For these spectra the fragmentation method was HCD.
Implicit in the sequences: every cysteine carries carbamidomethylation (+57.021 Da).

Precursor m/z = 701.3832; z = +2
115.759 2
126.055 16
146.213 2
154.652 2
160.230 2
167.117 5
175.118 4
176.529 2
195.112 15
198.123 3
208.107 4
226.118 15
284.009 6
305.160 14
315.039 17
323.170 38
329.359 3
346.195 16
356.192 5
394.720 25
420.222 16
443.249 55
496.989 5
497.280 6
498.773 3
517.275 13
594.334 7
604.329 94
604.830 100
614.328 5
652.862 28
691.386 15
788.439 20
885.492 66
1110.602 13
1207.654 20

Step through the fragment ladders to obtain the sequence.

Precursor: m/z 701.3832; charge: 2+; neutral mass: 1400.752 Da.

y series, C-terminal residue first, counted from water plus a proton (19.018):
y1 175.118: +156.100 = R
y 497.280: +322.162 = a stretch of undetermined residues
y 594.334: +97.054 = P
y 691.386: +97.052 = P
y 788.439: +97.053 = P
y 885.492: +97.053 = P
y 1110.602: +225.110 = a gap consistent with P + Q
y 1207.654: +97.052 = P
The whole peptide (MH+) lies 194.11 above the last y ion, matching a gap consistent with P + P

b series | from N-terminus | start H+ (1.007):
b2 195.112: +194.105 = a gap consistent with P + P
b 517.275: +322.163 = a stretch of undetermined residues
b 614.328: +97.053 = P

Reading, N- to C-terminus: [194.105]P[225.110]PPPP[322.162]R (unresolved stretches are given as masses).

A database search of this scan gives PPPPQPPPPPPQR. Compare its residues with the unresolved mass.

The gap of 194.105 is PP, calculated 194.106.
The gap of 225.110 is PQ, calculated 225.111.
The gap of 322.162 is PPQ, calculated 322.164.
Total: 1400.756 Da calculated, 1400.752 Da from the precursor.

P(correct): 0.99
Explained peaks:
167.117: a2+
175.118: y1+
195.112: b2+
198.123: PQ-CO internal
226.118: PQ internal
323.170: PPQ internal
346.195: y6++
394.720: y7++
420.222: PPPQ internal
443.249: y8++
497.280: y4+
517.275: b5+
594.334: y5+
604.329: y11++
604.830: y11++ iso1
614.328: b6+
652.862: y12++
691.386: y6+
788.439: y7+
885.492: y8+
1110.602: y10+
1207.654: y11+